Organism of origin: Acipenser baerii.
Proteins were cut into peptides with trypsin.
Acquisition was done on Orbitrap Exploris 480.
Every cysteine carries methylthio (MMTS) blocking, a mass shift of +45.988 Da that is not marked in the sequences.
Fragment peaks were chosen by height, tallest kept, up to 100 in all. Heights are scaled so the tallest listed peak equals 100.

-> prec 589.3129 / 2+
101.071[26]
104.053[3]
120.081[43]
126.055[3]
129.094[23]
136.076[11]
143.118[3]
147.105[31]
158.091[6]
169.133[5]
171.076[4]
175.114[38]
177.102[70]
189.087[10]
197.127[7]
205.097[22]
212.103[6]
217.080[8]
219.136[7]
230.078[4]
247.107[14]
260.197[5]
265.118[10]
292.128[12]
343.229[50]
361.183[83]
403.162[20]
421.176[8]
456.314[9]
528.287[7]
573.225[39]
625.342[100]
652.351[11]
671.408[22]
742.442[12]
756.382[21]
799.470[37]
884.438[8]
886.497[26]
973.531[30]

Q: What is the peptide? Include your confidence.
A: GFSSGASQLPVK
Probability: 0.99

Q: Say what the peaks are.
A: 177.102 is a2, 343.229 is y3, 120.081 is imm. F, 799.470 is y8, 973.531 is y10, 101.071 is imm. Q, 886.497 is y9, 205.097 is b2, 671.408 is y6, 292.128 is b3, 742.442 is y7, 456.314 is y4

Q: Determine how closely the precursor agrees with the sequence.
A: The computed m/z is 589.3142; the error is therefore -2.2 ppm.

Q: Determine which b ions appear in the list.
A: b2 and b3.

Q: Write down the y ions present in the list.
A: y3, y4, y6, y7, y8, y9 and y10.